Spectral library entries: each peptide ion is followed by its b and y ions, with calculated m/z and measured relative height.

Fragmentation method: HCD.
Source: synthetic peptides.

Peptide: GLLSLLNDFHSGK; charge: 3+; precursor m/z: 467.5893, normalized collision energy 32
147.11  40 (y1)
171.11  490 (b2)
204.13  90 (y2)
214.62  10 (y4 2+)
284.20  90 (b3)
288.15  30 (y5 2+)
291.17  300 (y3)
345.66  20 (y6 2+)
371.23  50 (b4)
402.69  130 (y7 2+)
428.23  260 (y4)
459.23  350 (y8 2+)
515.77  170 (y9 2+)
559.29  240 (y10 2+)
575.29  300 (y5)
615.83  50 (y11 2+)
690.32  320 (y6)
804.36  999 (y7)
917.45  719 (y8)
1030.53  120 (y9)
1117.56  90 (y10)

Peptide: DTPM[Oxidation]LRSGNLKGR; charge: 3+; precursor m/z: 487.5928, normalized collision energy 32
175.12  30 (y1)
217.08  130 (b2)
232.14  30 (y2)
237.16  10 (y4 2+)
360.24  50 (y3)
444.26  40 (y8 2+)
473.32  20 (y4)
500.80  130 (y9 2+)
574.32  140 (y10 2+)
622.85  999 (y11 2+)
731.42  20 (y7)

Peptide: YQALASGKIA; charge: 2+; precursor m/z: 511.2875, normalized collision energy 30
203.14  110 (y2)
292.13  999 (b2)
331.23  80 (y3)
363.17  599 (b3)
388.26  100 (y4)
475.29  240 (y5)
546.32  380 (y6)
659.41  300 (y7)
730.45  909 (y8)
819.44  30 (b8)
858.50  70 (y9)

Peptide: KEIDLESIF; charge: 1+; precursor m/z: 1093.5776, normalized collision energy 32
258.14  310 (b2)
371.23  679 (b3)
486.26  999 (b4)
599.34  759 (b5)
728.38  849 (b6)
815.41  979 (b7)
928.50  929 (b8)

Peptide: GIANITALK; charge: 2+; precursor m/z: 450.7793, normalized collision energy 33
147.11  410 (y1)
171.11  679 (b2)
242.15  100 (b3)
260.20  240 (y2)
331.23  270 (y3)
356.19  50 (b4)
432.28  470 (y4)
545.37  300 (y5)
659.41  410 (y6)
730.45  999 (y7)